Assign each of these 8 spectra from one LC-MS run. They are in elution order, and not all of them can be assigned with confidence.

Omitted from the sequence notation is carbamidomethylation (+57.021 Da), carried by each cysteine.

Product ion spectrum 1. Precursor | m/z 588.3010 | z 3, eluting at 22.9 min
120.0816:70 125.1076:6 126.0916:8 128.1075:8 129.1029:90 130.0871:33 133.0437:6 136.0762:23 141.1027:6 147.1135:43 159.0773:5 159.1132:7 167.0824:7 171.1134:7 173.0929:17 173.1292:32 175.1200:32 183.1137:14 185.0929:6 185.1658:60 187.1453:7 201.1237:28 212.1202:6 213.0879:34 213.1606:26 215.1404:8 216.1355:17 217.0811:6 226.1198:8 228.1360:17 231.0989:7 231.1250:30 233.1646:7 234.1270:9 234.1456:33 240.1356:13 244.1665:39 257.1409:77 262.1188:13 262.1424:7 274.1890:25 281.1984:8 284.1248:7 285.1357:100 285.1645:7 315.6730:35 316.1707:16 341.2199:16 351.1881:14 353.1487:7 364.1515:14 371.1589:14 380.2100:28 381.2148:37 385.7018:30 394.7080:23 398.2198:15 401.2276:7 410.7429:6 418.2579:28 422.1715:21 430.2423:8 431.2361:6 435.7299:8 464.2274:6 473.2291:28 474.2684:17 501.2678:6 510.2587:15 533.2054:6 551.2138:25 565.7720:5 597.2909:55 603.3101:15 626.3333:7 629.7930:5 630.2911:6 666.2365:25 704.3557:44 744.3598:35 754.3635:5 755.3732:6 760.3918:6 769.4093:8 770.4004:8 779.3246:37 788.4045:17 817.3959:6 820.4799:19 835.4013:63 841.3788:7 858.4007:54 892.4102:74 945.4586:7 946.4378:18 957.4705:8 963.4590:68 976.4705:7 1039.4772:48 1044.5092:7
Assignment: (ac)-KKHPDASVNFSEFSK
Posterior probability: 0.85
Modified residues: acetylation on the N-terminus; Theoretical neutral mass: 1761.8686 Da; Error: +7.1 ppm; Matched intensity: 32%; Protein's organism: Homo sapiens; Precursor neutral mass: 1761.881 Da; Order not shown by the fragments: K2-A6
Peak assignments: imm. F (120.0816) | y1-H2O (129.1029) | y1-NH3 (130.0871) | b2-H2O++ (141.1027) | y1 (147.1135) | b1 (171.1134) | y2-H2O (216.1355) | y2 (234.1456) | b2-H2O (281.1984) | int PDA (284.1248) | b5-H2O++ (315.6730) | b6-H2O++ (351.1881) | int FSE (364.1515) | int PDAS (371.1589) | y3 (381.2148) | b7-H2O++ (394.7080) | b3-H2O (418.2579) | b9-H2O++ (501.2678) | y4 (510.2587) | y5 (597.2909) | y6 (744.3598) | b7-H2O (788.4045) | y7-NH3 (841.3788) | y7 (858.4007) | y8 (957.4705) | y9 (1044.5092)

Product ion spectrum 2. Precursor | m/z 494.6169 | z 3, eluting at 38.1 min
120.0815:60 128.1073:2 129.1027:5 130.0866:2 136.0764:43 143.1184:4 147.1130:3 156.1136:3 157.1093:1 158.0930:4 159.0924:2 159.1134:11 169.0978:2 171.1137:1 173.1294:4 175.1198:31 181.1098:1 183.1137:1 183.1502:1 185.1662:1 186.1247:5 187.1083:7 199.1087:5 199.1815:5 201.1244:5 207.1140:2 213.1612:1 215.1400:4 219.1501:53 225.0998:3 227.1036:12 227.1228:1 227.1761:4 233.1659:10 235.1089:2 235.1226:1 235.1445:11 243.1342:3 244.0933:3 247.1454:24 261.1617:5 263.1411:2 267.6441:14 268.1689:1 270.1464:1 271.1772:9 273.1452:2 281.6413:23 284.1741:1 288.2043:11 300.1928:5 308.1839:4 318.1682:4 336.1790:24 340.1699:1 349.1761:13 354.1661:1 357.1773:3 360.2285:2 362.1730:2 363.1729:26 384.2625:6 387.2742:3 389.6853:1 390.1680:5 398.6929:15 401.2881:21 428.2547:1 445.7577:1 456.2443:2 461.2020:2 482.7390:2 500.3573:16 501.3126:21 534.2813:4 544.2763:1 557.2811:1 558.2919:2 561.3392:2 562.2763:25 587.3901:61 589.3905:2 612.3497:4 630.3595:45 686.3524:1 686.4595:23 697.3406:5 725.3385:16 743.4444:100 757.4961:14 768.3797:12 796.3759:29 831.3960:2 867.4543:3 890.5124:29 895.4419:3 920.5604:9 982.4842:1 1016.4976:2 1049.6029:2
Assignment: (ac)-RHPEYAVSVLLR
Posterior probability: 0.75
Precursor neutral mass: 1480.829 Da
Peak assignments: imm. Y (136.0764) | int AV-CO (143.1184) | y1-H2O (157.1093) | y1-NH3 (158.0930) | int VS-CO (159.1134) | int VS-H2O (169.0978) | int AV (171.1137) | y1 (175.1198) | int VL-CO (185.1662) | int VS (187.1083) | int PE-CO (199.1087) | int LL-CO (199.1815) | int YA-CO (207.1140) | int VL (213.1612) | int PE (227.1036) | int LL (227.1761) | int YA (235.1089) | y2-NH3 (271.1772) | b4++ (281.6413) | y2 (288.2043) | int SVL (300.1928) | a2 (308.1839) | b2-H2O (318.1682) | b2 (336.1790) | b5-H2O++ (354.1661) | b5++ (363.1729) | y3-NH3 (384.2625) | b6-H2O++ (389.6853) | int PEY (390.1680) | b6++ (398.6929) | y3 (401.2881) | int PEYA (461.2020) | b8-H2O++ (482.7390) | y4 (500.3573) | a4 (534.2813) | b4 (562.2763) | y5 (587.3901) | y6 (686.4595) | a5 (697.3406) | b5 (725.3385) | y7 (757.4961) | a6 (768.3797) | b6 (796.3759) | a7 (867.4543) | b7 (895.4419) | y8 (920.5604) | b8 (982.4842) | y9 (1049.6029)

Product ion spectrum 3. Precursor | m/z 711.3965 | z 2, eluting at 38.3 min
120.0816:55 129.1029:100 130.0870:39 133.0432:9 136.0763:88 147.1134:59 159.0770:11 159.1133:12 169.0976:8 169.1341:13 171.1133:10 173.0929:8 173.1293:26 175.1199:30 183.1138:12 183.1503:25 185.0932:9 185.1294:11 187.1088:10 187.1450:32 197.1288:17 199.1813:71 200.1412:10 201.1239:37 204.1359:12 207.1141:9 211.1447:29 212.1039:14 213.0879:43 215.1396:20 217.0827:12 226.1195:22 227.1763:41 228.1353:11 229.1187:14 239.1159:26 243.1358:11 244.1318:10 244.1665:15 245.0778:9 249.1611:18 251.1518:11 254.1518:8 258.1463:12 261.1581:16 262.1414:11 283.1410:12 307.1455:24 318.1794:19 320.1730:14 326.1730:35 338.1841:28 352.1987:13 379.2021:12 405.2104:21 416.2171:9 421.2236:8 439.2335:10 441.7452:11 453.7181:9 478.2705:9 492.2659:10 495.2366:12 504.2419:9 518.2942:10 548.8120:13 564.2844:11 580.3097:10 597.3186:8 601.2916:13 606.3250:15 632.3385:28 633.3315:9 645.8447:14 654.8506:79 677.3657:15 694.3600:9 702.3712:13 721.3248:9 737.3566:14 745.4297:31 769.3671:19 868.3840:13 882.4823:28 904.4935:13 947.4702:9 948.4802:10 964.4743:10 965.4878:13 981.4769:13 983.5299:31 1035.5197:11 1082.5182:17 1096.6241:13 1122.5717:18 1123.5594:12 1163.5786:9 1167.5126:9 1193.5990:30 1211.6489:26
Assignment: LPN(deam)LTHLNLSGNK
Posterior probability: 0.99
Modified residues: deamidation on N3; Theoretical neutral mass: 1420.7674 Da; Error: +7.7 ppm; Matched intensity: 38%; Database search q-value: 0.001; Protein's organism: Homo sapiens; Precursor neutral mass: 1420.778 Da; Order not shown by the fragments: none
Peak assignments: y1-H2O (129.1029) | y1-NH3 (130.0870) | y1 (147.1134) | a2 (183.1503) | b2 (211.1447) | y2-NH3 (244.1318) | int LSG (258.1463) | y2 (261.1581) | y3 (318.1794) | b3 (326.1730) | int LTH (352.1987) | y4 (405.2104) | y8++ (441.7452) | y9++ (492.2659) | y5 (518.2942) | y10++ (548.8120) | int PN(deam)LTH (564.2844) | y11-H2O++ (597.3186) | y11++ (606.3250) | y6 (632.3385) | y12-H2O++ (645.8447) | y12++ (654.8506) | b6 (677.3657) | y7 (745.4297) | y8 (882.4823) | b8 (904.4935) | y9 (983.5299) | y10 (1096.6241) | y11 (1211.6489)

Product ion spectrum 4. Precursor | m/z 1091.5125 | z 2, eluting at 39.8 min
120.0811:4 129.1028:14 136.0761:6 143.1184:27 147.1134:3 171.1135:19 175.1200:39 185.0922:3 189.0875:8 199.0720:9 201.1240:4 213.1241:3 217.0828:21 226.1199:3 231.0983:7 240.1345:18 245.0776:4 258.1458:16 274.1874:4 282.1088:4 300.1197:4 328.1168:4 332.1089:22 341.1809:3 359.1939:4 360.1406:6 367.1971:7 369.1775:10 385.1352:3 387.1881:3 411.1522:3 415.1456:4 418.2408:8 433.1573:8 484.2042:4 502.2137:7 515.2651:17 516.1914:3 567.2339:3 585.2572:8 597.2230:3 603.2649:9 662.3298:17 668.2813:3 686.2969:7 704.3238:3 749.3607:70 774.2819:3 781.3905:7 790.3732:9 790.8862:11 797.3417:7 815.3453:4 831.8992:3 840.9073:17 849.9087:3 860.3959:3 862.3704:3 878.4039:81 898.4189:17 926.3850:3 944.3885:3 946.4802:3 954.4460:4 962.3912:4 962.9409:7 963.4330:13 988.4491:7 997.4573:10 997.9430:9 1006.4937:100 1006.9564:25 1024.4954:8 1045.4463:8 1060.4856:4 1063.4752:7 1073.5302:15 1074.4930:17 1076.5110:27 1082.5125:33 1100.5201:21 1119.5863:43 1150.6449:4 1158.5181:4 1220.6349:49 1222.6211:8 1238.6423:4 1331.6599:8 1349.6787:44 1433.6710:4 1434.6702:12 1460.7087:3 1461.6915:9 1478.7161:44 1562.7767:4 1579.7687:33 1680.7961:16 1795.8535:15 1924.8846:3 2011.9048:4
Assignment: GLSEDTTEETLKESFD(-h2o)GSVR
Posterior probability: 0.85
Modified residues: dehydration on D16; Theoretical neutral mass: 2181.0073 Da; Error: +1.4 ppm; Matched intensity: 78%; Protein's organism: Homo sapiens; Precursor neutral mass: 2181.010 Da; Order not shown by the fragments: G1-L2, G17-S18
Peak assignments: imm. F (120.0811) | a2 (143.1184) | b2 (171.1135) | y1 (175.1200) | int SE-CO (189.0875) | int SE-H2O (199.0720) | int LS (201.1240) | int SE (217.0828) | int TE (231.0983) | b3-H2O (240.1345) | int ED (245.0776) | b3 (258.1458) | y2 (274.1874) | int SED (332.1089) | a4 (359.1939) | int TEE (360.1406) | b4-H2O (369.1775) | b4 (387.1881) | y4 (418.2408) | int SEDT (433.1573) | b5-H2O (484.2042) | b5 (502.2137) | y5 (515.2651) | b6-H2O (585.2572) | b6 (603.2649) | y6 (662.3298) | b7-H2O (686.2969) | b7 (704.3238) | y7 (749.3607) | y14-H2O++ (781.3905) | y14++ (790.3732) | b8-H2O (815.3453) | y15-H2O++ (831.8992) | y15++ (840.9073) | y8-H2O (860.3959) | y8 (878.4039) | y16++ (898.4189) | b9-H2O (944.3885) | y17-NH3++ (954.4460) | b9 (962.3912) | y17++ (962.9409) | y18-H2O++ (997.4573) | y18-NH3++ (997.9430) | y9 (1006.4937) | b10-H2O (1045.4463) | parent-H2O++ (1082.5125) | y10 (1119.5863) | b11-H2O (1158.5181) | y11 (1220.6349) | y12-H2O (1331.6599) | y12 (1349.6787) | b13 (1433.6710) | y13-H2O (1460.7087) | y13-NH3 (1461.6915) | y13 (1478.7161) | y14 (1579.7687) | y15 (1680.7961) | y16 (1795.8535) | y17 (1924.8846) | y18 (2011.9048)

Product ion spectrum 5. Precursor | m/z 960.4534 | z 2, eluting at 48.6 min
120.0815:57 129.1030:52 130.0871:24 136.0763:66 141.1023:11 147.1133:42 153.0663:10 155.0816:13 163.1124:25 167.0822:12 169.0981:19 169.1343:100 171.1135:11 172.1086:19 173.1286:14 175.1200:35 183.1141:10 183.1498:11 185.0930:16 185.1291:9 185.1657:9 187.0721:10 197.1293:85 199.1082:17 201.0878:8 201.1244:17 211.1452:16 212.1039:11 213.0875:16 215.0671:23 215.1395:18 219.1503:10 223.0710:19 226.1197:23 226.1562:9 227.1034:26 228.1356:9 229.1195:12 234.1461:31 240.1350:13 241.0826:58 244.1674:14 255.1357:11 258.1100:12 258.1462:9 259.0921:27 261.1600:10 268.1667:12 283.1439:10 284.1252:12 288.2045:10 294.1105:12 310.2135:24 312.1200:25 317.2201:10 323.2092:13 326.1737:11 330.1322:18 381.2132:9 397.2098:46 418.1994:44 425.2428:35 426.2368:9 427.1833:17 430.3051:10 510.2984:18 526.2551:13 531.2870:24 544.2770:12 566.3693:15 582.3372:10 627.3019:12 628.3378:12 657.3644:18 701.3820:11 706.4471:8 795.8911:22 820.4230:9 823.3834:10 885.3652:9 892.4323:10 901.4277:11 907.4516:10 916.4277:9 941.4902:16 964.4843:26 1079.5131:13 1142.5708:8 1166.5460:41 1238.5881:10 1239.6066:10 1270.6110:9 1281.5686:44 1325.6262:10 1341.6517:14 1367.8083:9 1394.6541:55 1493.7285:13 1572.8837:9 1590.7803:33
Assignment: (ac)-DTAPVLDSDGSYFIYSK
Posterior probability: 0.85
Modified residues: acetylation on the N-terminus; Theoretical neutral mass: 1918.8836 Da; Error: +4.5 ppm; Matched intensity: 44%; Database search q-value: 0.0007; Precursor neutral mass: 1918.892 Da; Order not shown by the fragments: D1-T2
Peak assignments: imm. F (120.0815) | y1-H2O (129.1030) | y1-NH3 (130.0871) | imm. Y (136.0763) | y1 (147.1133) | y2 (234.1461) | b2-H2O (241.0826) | b2 (259.0921) | int APV (268.1667) | int PVL (310.2135) | b3-H2O (312.1200) | b3 (330.1322) | y3 (397.2098) | int PVLD (425.2428) | b4 (427.1833) | y4 (510.2984) | b5 (526.2551) | int PVLDSD (627.3019) | y5 (657.3644) | y14++ (795.8911) | y6 (820.4230) | b8-H2O (823.3834) | y7 (907.4516) | y8 (964.4843) | y9 (1079.5131) | y10 (1166.5460) | y11 (1281.5686) | y12 (1394.6541) | y13 (1493.7285) | y14 (1590.7803)

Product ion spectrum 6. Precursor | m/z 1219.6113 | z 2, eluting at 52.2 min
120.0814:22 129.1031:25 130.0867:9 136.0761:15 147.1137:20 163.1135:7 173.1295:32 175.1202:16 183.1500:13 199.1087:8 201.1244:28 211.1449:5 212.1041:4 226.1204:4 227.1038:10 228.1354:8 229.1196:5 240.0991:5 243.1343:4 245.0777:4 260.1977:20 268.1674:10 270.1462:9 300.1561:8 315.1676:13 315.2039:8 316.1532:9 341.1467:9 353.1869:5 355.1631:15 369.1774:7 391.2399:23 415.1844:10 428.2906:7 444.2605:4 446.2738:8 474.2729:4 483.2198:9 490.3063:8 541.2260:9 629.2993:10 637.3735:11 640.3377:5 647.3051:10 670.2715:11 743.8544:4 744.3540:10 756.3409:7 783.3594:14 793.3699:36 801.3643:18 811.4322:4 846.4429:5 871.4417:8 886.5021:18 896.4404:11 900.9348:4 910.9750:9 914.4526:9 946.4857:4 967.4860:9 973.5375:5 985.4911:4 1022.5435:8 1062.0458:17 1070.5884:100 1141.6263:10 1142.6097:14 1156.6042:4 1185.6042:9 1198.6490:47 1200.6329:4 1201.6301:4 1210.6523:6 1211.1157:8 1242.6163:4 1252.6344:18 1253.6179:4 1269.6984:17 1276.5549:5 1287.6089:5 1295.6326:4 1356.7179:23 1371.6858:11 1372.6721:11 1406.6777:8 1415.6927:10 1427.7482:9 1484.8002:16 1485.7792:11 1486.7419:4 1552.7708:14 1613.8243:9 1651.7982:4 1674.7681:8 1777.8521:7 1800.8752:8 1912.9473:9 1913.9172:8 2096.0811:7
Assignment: SINPLGGFVHYGEVTNDFVMLK picked at isotope +1
Posterior probability: 0.90
Modified residues: none; Theoretical neutral mass: 2436.2148 Da; Matched intensity: 33%; Protein's organism: Homo sapiens; Precursor neutral mass: 2437.208 Da (M+1 peak); Order not shown by the fragments: S1-I2, P4-L5, G6-F8, T15-D17
Peak assignments: imm. F (120.0814) | y1-H2O (129.1031) | y1-NH3 (130.0867) | imm. Y (136.0761) | y1 (147.1137) | a2 (173.1295) | b2 (201.1244) | int LGG (228.1354) | y2 (260.1977) | int PLG (268.1674) | b3 (315.1676) | y3 (391.2399) | y4 (490.3063) | y5 (637.3735) | b17++ (900.9348) | y8 (967.4860) | b10 (1022.5435) | y19++ (1062.0458) | b11 (1185.6042) | b12 (1242.6163) | y11 (1252.6344) | b13 (1371.6858) | y12 (1415.6927) | y13 (1552.7708) | y14 (1651.7982) | b17 (1800.8752) | y17 (1912.9473)

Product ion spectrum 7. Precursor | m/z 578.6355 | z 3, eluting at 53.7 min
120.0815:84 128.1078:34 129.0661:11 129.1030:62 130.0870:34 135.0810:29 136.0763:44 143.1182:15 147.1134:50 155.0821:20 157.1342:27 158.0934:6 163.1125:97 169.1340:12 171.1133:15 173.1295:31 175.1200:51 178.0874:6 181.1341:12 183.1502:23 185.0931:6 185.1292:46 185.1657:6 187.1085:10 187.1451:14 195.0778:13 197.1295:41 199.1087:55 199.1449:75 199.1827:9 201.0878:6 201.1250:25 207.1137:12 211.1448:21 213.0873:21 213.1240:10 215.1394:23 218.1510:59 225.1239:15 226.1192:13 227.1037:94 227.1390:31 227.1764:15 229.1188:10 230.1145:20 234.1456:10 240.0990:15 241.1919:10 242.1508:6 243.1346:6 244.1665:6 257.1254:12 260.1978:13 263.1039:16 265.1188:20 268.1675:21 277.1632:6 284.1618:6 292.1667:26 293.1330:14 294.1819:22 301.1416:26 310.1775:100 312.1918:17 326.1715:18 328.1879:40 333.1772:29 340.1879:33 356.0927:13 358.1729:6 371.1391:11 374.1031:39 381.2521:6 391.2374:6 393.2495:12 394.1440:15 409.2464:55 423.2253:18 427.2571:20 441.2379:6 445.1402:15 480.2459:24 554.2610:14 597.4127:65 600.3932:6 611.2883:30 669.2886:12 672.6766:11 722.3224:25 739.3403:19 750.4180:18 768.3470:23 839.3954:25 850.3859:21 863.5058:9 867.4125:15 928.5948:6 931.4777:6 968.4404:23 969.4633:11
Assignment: (ac)-ALTVPELTQQMFDAK
Posterior probability: 0.90
Modified residues: acetylation on the N-terminus; Theoretical neutral mass: 1732.8706 Da; Error: +8.1 ppm; Matched intensity: 38%; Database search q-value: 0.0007; Precursor neutral mass: 1732.885 Da; Order not shown by the fragments: A1-L2, P5-L7
Peak assignments: imm. F (120.0815) | y1-H2O (129.1030) | y1-NH3 (130.0870) | y1 (147.1134) | a2 (199.1449) | y2-NH3 (201.1250) | y2 (218.1510) | b2 (227.1390) | b3-H2O (310.1775) | int VPE (326.1715) | b3 (328.1879) | y3 (333.1772) | int PEL (340.1879) | int TQQ (358.1729) | int MFD (394.1440) | b4-H2O (409.2464) | b4 (427.2571) | int PELT (441.2379) | y4 (480.2459) | y5 (611.2883) | y6-NH3 (722.3224) | y6 (739.3403) | y7-NH3 (850.3859) | y7 (867.4125) | y8 (968.4404)

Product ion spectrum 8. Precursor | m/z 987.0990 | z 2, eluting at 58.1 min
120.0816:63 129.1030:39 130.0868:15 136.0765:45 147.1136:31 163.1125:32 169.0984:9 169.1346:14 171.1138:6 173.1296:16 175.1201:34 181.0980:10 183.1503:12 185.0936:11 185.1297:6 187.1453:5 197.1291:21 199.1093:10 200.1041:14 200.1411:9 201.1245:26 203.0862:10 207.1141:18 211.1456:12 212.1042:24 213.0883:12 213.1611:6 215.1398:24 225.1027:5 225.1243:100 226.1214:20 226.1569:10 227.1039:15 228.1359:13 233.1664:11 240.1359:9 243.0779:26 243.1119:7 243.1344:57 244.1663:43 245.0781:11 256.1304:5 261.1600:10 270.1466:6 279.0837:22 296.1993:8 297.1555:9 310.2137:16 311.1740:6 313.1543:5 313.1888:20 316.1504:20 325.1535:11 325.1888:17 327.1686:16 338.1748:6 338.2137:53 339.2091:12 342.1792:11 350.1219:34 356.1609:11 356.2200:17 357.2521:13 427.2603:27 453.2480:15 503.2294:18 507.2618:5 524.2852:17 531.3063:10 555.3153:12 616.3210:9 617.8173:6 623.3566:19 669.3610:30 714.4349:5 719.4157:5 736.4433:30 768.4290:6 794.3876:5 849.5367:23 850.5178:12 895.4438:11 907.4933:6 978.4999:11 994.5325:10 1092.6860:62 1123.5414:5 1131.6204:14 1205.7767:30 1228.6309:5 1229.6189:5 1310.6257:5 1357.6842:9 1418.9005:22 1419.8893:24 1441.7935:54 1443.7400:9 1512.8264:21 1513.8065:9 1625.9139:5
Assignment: (ac)-VTIAQGGVLPNIQAVLLPK
Posterior probability: 0.90
Modified residues: acetylation on the N-terminus; Theoretical neutral mass: 1972.1721 Da; Error: +5.7 ppm; Matched intensity: 40%; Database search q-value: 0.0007; Precursor neutral mass: 1972.183 Da; Order not shown by the fragments: V1-T2, P10-L16
Peak assignments: y1-H2O (129.1030) | y1-NH3 (130.0868) | y1 (147.1136) | a2 (215.1398) | b2-H2O (225.1243) | y2-H2O (226.1569) | int QGG (243.1119) | b2 (243.1344) | y2 (244.1663) | int VLP (310.2137) | int IAQ (313.1888) | int LPN (325.1888) | b3-H2O (338.2137) | int QGGV (342.1792) | b3 (356.2200) | y3 (357.2521) | b4 (427.2603) | int PNIQ (453.2480) | int PNIQA (524.2852) | b5 (555.3153) | int PNIQAV (623.3566) | b7 (669.3610) | b8 (768.4290) | y10 (1092.6860) | y11 (1205.7767) | y14 (1418.9005)

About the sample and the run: Sample: Homo sapiens. Affinity purification-mass spectrometry to identify proteins interacting with the m6A demethylase ALKBH5. HA-tagged ALKBH5 was expressed in human 293T cells, and nuclear extracts were purified with anti-HA antibody. Conditions of this sample: strain: HEK293T; material: nuclear extract; genotype: overexpression of HA-tagged ALKBH5; treatment: anti-HA affinity purification (bait HA-ALKBH5); medium: DMEM with 10% fetal bovine serum; extract: anti-HA immunoprecipitate, in-gel. The digesting enzyme was trypsin. The instrument was Q Exactive, and the fragmentation method was HCD.